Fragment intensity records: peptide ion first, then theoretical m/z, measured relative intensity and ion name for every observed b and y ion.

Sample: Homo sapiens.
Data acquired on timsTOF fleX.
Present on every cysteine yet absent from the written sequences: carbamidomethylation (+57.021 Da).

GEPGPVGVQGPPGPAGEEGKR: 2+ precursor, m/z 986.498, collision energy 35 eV
-----
843.432 <54%> [y8]
878.437 <88%> [b10]
997.506 <100%> [y10]
1094.559 <100%> [y11]
1279.639 <24%> [y13]
-----

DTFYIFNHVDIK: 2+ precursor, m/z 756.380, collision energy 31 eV
-----
364.150 <34%> [b3]
474.292 <32%> [y4]
527.214 <23%> [b4]
611.351 <40%> [y5]
640.298 <52%> [b5]
725.394 <50%> [y6]
872.462 <37%> [y7]
985.547 <100%> [y8]
1252.563 <35%> [b10]
-----

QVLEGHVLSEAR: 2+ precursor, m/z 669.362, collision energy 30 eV
-----
341.218 <43%> [b3]
462.231 <67%> [y4]
575.315 <100%> [y5]
674.383 <66%> [y6]
763.410 <40%> [b7]
811.442 <83%> [y7]
868.464 <79%> [y8]
876.494 <71%> [b8]
997.506 <84%> [y9]
1110.590 <68%> [y10]
-----

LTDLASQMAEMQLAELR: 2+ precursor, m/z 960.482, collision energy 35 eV
-----
288.203 <71%> [y2]
417.246 <53%> [y3]
488.283 <46%> [y4]
514.287 <41%> [b5]
601.319 <100%> [b6]
601.367 <66%> [y5]
729.378 <31%> [b7]
729.425 <19%> [y6]
860.418 <30%> [b8]
860.466 <60%> [y7]
931.455 <41%> [b9]
1060.546 <30%> [y9]
1191.538 <46%> [b11]
1191.586 <7%> [y10]
1406.677 <17%> [y12]
1503.718 <31%> [b14]
-----

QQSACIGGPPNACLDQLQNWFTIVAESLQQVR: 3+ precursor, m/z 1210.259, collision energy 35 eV
-----
402.246 <100%> [y3]
530.305 <64%> [y4]
575.224 <53%> [b5]
688.308 <34%> [b6]
730.421 <69%> [y6]
802.351 <76%> [b8]
859.463 <26%> [y7]
909.979 <70%> [y15(2+)]
930.500 <57%> [y8]
1029.569 <93%> [y9]
1030.550 <25%> [y17(2+)]
1181.537 <31%> [b12]
1243.700 <68%> [y11]
-----

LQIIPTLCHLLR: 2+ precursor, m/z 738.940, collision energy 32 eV
-----
242.150 <34%> [b2]
355.234 <100%> [b3]
468.318 <14%> [b4]
538.346 <28%> [y4]
912.508 <12%> [y7]
1009.561 <72%> [y8]
1122.645 <26%> [y9]
1235.729 <9%> [y10]
-----

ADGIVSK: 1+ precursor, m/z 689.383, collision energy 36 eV
-----
234.145 <86%> [y2]
333.213 <100%> [y3]
357.177 <37%> [b4]
456.245 <55%> [b5]
503.319 <58%> [y5]
543.277 <53%> [b6]
-----

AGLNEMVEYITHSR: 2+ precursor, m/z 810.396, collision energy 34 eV
-----
262.151 <53%> [y2]
356.193 <43%> [b4]
485.235 <68%> [b5]
500.258 <65%> [y4]
613.342 <67%> [y5]
616.276 <35%> [b6]
715.344 <26%> [b7]
776.405 <83%> [y6]
844.387 <59%> [b8]
905.448 <100%> [y7]
1004.516 <52%> [y8]
1007.450 <45%> [b9]
1120.534 <70%> [b10]
1135.556 <63%> [y9]
1264.599 <45%> [y10]
1378.642 <52%> [y11]
-----

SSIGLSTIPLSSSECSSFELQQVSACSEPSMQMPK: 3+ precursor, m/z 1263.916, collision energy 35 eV
-----
375.206 <78%> [y3]
503.265 <15%> [y4]
759.425 <100%> [b8]
818.390 <68%> [y7]
1143.626 <66%> [b12]
1194.495 <56%> [y10]
1265.532 <75%> [y11]
1352.564 <85%> [y12]
1359.700 <79%> [b14]
1516.161 <39%> [y27(2+)]
-----

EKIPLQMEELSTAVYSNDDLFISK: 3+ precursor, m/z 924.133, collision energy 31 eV
-----
347.229 <32%> [y3]
371.229 <25%> [b3]
476.243 <29%> [y8(2+)]
494.297 <33%> [y4]
519.759 <19%> [y9(2+)]
581.366 <35%> [b5]
601.290 <45%> [y10(2+)]
606.321 <30%> [b10(2+)]
607.381 <30%> [y5]
649.837 <37%> [b11(2+)]
650.825 <39%> [y11(2+)]
700.361 <33%> [b12(2+)]
709.424 <25%> [b6]
722.408 <13%> [y6]
735.879 <61%> [b13(2+)]
736.867 <45%> [y13(2+)]
785.413 <100%> [b14(2+)]
837.435 <44%> [y7]
866.945 <42%> [b15(2+)]
910.461 <39%> [b16(2+)]
951.478 <24%> [y8]
967.482 <96%> [b17(2+)]
1031.488 <32%> [y18(2+)]
1038.510 <25%> [y9]
1098.550 <11%> [b9]
1139.051 <21%> [b20(2+)]
1201.573 <34%> [y10]
1212.586 <57%> [b21(2+)]
1257.128 <22%> [y22(2+)]
1269.128 <30%> [b22(2+)]
1300.642 <5%> [y11]
-----

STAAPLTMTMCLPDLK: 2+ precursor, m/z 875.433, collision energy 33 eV
-----
331.161 <62%> [b4]
428.214 <26%> [b5]
472.277 <47%> [y4]
541.298 <30%> [b6]
585.361 <56%> [y5]
642.346 <43%> [b7]
745.391 <41%> [y6]
773.386 <37%> [b8]
874.434 <87%> [b9]
876.432 <100%> [y7]
977.479 <26%> [y8]
1108.520 <34%> [y9]
1165.505 <35%> [b11]
1209.568 <37%> [y10]
1278.589 <26%> [b12]
1419.704 <27%> [y12]
1490.742 <28%> [y13]
-----